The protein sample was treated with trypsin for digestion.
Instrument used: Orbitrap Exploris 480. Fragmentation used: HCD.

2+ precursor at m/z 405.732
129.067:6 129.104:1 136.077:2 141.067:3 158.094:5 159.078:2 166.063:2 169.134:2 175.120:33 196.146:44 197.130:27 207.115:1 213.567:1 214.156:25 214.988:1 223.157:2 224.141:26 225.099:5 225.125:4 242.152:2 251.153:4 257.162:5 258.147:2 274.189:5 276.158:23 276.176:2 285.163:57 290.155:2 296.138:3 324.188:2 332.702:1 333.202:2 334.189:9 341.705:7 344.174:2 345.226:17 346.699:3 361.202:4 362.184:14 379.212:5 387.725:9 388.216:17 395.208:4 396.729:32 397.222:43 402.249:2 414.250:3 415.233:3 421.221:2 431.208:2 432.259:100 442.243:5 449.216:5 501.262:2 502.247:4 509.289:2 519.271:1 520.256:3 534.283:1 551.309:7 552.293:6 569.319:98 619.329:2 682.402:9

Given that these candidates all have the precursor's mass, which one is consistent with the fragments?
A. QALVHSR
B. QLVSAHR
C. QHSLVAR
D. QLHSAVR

Selected: D, QLHSAVR. The b and y ion matches total 3 for A, 6 for B, 4 for C and 10 for D.

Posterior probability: 99%
Ion assignments:
ion	m/z
y1	175.120
y2	274.189
y3	345.226
y4	432.259
y5	569.319
y5 2+	285.163
y6	682.402
y6 2+	341.705
b2	242.152
b3	379.212
y1-NH3	158.094
y2-NH3	257.162
y4-H2O	414.250
y4-NH3	415.233
y5-H2O	551.309
y5-NH3	552.293
y5-H2O 2+	276.158
y6-H2O 2+	332.702
b2-H2O	224.141
b2-NH3	225.125
b3-H2O	361.202
b3-NH3	362.184
b4-NH3	449.216
b5-H2O	519.271
b5-NH3	520.256
b6-NH3	619.329
a2	214.156
parent-H2O 2+	396.729
parent-NH3 2+	397.222
internal SA-H2O	141.067
internal SA	159.078
internal LH-CO	223.157
internal HS	225.099
internal LH	251.153
internal SAV	258.147
internal HSA	296.138
internal HSAV	395.208